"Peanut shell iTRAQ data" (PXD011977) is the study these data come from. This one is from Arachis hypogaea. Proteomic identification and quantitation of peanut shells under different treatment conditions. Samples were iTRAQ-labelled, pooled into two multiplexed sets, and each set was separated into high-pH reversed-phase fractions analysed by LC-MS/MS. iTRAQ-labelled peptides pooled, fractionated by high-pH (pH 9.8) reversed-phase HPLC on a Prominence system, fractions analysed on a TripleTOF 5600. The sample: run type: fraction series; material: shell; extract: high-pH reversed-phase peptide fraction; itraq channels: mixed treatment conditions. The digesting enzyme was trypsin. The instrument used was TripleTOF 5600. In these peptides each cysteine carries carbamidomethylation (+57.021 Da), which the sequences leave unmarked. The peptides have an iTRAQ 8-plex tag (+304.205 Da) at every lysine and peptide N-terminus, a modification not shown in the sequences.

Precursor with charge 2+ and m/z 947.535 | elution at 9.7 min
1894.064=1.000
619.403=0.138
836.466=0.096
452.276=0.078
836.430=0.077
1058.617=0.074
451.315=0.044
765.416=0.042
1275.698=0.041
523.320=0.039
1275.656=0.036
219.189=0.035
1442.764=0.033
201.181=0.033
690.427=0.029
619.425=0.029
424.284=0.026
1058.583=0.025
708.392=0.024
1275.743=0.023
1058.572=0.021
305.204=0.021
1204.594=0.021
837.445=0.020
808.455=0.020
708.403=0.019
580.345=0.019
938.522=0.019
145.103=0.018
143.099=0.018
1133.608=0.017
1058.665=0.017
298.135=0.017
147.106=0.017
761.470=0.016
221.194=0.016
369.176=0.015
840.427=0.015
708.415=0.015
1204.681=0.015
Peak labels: 1894.064 = p; 619.403 = y3; 836.466 = b6; 452.276 = b1; 1058.617 = y8; 451.315 = y1; 765.416 = b5; 523.320 = b2; 1275.656 = b11; 1442.764 = y13; 424.284 = a1; 808.455 = a6; 708.403 = b4; 580.345 = b3; 938.522 = p-H2O++; 1133.608 = b9; 761.470 = y5; 369.176 = int. APAE
Best hit: FAGQGAPAEAAPAK 0.99
Intensity explained: 76%
Cleavages seen: 9 of 13
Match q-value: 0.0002
Protein match: Translation elongation factor EF1B beta/delta subunit guanine nucleotide exchange domain-containing protein (Ahy_B03g068326, A0A445A9D0)
Species: Arachis hypogaea
Neutral mass: 1893.055 Da